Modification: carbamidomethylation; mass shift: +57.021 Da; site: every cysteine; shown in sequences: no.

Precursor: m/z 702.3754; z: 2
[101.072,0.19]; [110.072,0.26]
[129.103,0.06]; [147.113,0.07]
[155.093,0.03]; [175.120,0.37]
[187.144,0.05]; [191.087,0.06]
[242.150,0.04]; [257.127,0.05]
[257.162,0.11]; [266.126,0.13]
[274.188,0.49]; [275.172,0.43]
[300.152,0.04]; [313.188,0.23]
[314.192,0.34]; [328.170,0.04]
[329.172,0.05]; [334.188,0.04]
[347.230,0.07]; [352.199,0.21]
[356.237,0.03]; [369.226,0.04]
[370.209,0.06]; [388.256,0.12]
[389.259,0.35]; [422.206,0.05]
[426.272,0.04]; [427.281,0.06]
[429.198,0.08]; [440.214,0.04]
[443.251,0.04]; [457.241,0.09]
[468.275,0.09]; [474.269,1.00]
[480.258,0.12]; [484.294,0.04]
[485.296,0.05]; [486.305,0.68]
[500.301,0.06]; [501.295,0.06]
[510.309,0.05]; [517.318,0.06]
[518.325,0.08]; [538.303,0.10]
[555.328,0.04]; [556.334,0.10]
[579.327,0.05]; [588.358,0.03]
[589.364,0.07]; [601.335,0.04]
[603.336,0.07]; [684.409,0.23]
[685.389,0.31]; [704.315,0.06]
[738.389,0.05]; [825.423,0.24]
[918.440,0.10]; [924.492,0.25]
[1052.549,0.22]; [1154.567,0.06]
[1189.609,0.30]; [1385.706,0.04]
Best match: TLHQVSHDPTLR, confident
Modifications: none | Molecular formula: C60H98N20O19 | Error: +3.2 ppm | Matched intensity: 35% | Cleavages seen: 8 of 11 | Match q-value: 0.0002 | Taxon: Streptomyces rimosus
Fragment ions: 175.120 [y1+ +R] | 486.305 [y4+ +PTL] | 601.335 [y5+ +D] | 738.389 [y6+ +H] | 825.423 [y7+ +S] | 924.492 [y8+ +V] | 1052.549 [y9+ +Q] | 1189.609 [y10+ +H] | 352.199 [b3+ +TLH] | 480.258 [b4+ +Q] | 579.327 [b5+ +V] | 918.440 [b8+ +SHD] | 334.188 [b3-H2O+] | 187.144 [a2+] | 101.072 [immonium Q] | 110.072 [immonium H]

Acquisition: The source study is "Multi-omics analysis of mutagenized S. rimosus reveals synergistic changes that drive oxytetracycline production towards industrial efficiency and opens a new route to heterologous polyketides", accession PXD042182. Sampled organism(s): Streptomyces rimosus subsp. rimosus. Sample conditions: material: cells. Digest: trypsin. The data come from Q Exactive HF. Fragment m/z values are singly charged equivalents where a charge could be assigned, and as recorded otherwise.